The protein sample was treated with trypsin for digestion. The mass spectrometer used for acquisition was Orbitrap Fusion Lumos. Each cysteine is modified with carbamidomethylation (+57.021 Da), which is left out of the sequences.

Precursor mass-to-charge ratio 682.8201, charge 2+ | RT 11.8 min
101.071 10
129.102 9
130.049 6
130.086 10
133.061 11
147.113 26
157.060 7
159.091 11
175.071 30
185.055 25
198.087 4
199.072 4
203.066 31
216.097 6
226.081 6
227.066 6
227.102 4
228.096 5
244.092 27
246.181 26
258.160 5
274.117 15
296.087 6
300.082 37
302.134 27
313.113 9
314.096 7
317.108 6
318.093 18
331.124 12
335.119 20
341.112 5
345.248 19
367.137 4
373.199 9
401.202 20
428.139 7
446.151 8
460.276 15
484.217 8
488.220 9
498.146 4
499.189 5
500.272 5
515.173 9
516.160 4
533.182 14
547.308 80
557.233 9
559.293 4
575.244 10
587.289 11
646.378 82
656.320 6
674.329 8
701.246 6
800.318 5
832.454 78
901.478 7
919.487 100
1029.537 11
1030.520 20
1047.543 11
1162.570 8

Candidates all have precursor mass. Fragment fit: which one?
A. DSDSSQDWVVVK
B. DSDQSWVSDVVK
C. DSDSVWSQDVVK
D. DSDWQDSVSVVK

Option B. Matched b and y ion counts: 7 for A, 14 for B, 8 for C and 7 for D.

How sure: very high, 99%
Annotated peaks:
- Imm-Q, 101.071
- y1-18, 129.102
- y1-17, 130.086
- y1, 147.113
- Imm-W, 159.091
- a2, 175.071
- b2-18, 185.055
- QS-18 internal, 198.087
- b2, 203.066
- QS internal, 216.097
- DQ internal, 244.092
- y2, 246.181
- SW internal, 274.117
- b3-18, 300.082
- VSD internal, 302.134
- SDQ-18 internal, 313.113
- b3, 318.093
- SDQ internal, 331.124
- y3, 345.248
- VSDV internal, 401.202
- b4-18, 428.139
- b4, 446.151
- y4, 460.276
- b5-18, 515.173
- b5-17, 516.160
- b5, 533.182
- y5, 547.308
- y6, 646.378
- b6-18, 701.246
- b7-18, 800.318
- y7, 832.454
- y8-18, 901.478
- y8, 919.487
- y9-18, 1029.537
- y9-17, 1030.520
- y9, 1047.543
- y10, 1162.570